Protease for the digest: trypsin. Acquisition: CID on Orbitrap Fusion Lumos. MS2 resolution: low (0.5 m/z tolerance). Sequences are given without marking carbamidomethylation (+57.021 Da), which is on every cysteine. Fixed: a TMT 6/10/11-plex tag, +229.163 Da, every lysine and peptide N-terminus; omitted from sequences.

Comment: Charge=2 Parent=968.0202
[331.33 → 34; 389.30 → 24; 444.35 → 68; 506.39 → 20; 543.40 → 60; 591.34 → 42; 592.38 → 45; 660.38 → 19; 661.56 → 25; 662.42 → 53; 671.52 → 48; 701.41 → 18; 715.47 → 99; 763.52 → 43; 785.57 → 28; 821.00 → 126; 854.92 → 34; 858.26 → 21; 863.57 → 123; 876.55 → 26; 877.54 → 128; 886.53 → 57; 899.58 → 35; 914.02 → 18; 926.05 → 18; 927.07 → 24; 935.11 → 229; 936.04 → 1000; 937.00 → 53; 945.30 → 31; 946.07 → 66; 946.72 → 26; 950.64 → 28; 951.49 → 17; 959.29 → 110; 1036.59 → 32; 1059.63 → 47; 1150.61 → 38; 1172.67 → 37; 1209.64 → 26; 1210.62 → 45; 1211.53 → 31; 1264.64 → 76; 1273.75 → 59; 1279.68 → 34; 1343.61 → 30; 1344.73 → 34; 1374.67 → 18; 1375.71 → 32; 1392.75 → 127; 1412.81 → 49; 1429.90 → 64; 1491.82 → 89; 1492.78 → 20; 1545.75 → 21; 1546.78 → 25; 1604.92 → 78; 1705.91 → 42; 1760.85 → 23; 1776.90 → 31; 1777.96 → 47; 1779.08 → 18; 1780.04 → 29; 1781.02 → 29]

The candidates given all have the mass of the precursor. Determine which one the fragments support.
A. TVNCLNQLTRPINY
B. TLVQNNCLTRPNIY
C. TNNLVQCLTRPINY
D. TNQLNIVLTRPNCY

Answer: B (TLVQNNCLTRPNIY). Matched fragment ions of the b and y series: 12 for A, 23 for B, 14 for C and 4 for D.

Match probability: 0.99
Annotated peaks:
| m/z | ion |
|---|---|
| 506.39 | y4 |
| 662.42 | y5 |
| 763.52 | y6 |
| 876.55 | y7 |
| 1036.59 | y8 |
| 1150.61 | y9 |
| 1264.64 | y10 |
| 1392.75 | y11 |
| 1491.82 | y12 |
| 1604.92 | y13 |
| 331.33 | b1 |
| 444.35 | b2 |
| 543.40 | b3 |
| 671.52 | b4 |
| 785.57 | b5 |
| 899.58 | b6 |
| 1059.63 | b7 |
| 1172.67 | b8 |
| 1273.75 | b9 |
| 1429.90 | b10 |
| 715.47 | b10^2 |
| 821.00 | b12^2 |
| 877.54 | b13^2 |
| 1374.67 | y11-H2O |
| 1375.71 | y11-NH3 |
| 1412.81 | b10-NH3 |
| 959.29 | parent-H2O^2 |
| 1492.78 | y12 iso1 |